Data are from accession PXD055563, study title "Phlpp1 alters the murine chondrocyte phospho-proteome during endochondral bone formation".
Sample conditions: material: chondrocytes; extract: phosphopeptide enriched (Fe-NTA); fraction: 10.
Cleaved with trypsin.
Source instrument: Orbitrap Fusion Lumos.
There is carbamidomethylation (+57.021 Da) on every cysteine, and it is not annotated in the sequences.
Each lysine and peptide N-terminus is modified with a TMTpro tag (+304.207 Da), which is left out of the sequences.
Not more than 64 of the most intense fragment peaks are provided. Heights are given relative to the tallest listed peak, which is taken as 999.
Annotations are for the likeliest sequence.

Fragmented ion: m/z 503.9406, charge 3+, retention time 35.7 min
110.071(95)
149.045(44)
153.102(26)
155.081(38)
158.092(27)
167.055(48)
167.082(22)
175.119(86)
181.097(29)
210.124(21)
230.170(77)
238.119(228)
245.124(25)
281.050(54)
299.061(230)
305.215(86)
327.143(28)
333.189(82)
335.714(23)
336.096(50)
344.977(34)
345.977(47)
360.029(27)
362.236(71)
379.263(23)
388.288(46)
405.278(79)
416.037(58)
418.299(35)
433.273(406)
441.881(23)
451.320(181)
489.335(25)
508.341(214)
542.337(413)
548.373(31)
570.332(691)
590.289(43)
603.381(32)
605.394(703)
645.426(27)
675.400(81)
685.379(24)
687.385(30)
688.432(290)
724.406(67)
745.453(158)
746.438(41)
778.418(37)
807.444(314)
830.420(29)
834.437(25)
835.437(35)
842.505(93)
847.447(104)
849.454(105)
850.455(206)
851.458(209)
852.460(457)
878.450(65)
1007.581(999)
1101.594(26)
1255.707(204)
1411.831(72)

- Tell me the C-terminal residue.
  That is lysine (K).

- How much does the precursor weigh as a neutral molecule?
  The m/z less the proton mass (1.00728), all multiplied by 3, is 1508.800 Da.

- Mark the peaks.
  y1 at 451.32; y2 at 508.34; y3 at 605.39; b1 at 362.24; b2 at 433.27; b3 at 570.33; b5 at 724.41; y4-H3PO4 at 688.43; y5-H3PO4 at 745.45; y6-H3PO4 at 842.51; b6-H3PO4 at 807.44; a2 at 405.28; a3 at 542.34; internal PG at 155.08; internal PGT[Phospho] at 336.10; immonium H at 110.07; cleaved tag at 305.22

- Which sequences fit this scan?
  GAHPGT[Phospho]PGK
Match confidence: 0.99
Looks chimeric with: IAGEASR/2 at m/z 504.29, with y1 at 175.12; y3 at 333.19; b2 at 489.34; y6 at 590.29; b4 at 675.40; b5 at 746.44